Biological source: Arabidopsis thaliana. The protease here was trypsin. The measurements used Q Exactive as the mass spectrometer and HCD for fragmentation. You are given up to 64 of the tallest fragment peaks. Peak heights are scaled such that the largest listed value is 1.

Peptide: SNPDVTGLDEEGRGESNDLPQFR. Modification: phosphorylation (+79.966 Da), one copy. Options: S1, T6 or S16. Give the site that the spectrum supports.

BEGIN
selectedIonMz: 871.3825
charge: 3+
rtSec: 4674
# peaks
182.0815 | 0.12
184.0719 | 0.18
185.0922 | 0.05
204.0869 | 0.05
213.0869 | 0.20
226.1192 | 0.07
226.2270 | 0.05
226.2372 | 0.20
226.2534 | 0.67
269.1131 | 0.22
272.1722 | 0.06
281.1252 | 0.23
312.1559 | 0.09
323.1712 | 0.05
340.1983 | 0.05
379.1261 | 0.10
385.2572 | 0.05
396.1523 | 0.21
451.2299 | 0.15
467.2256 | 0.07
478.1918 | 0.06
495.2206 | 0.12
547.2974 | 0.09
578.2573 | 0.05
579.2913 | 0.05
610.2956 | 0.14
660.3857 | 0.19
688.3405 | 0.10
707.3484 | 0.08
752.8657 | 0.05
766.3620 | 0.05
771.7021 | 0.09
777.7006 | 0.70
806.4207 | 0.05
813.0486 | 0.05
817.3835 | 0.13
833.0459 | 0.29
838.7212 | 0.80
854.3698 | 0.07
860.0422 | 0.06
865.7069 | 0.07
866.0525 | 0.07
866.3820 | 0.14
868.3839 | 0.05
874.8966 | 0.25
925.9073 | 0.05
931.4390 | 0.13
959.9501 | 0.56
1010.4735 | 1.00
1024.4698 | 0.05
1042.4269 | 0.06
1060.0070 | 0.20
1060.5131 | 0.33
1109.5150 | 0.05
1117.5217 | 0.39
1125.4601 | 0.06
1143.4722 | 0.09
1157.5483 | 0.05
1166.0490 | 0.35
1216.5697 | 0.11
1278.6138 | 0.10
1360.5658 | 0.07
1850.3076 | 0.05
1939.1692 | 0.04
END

The peptide is S[Phospho]NPDVTGLDEEGRGESNDLPQFR; the site is S1. Take y18++ at 1010.4735, y20++ at 1117.5217 and y21++ at 1166.0490: this evidence fits S1 and not T6. There is a fit between y17++ at 959.9501, y18++ at 1010.4735 and y20++ at 1117.5217 and S1, and none between y17++ at 959.9501, y18++ at 1010.4735 and y20++ at 1117.5217 and S16.

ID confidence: 0.99
Peak annotations:
1010.4735  y18++
838.7212  precursor-H3PO4+++
777.7006  y21+++
959.9501  y17++
1117.5217  y20++
1166.0490  y21++
1060.5131  y19++ isotope
874.8966  y15++
281.1252  b3-H3PO4
396.1523  b4-H3PO4
1060.0070  y19++
213.0869  int. PD
660.3857  y5
184.0719  b2-H3PO4
866.3820  y15-NH3++
931.4390  y16++
817.3835  y14++
495.2206  b5-H3PO4
688.3405  y12++
312.1559  int. PDV
547.2974  y4
226.1192  int. PQ
865.7069  precursor-NH3+++
752.8657  y13++
185.0922  int. PD-CO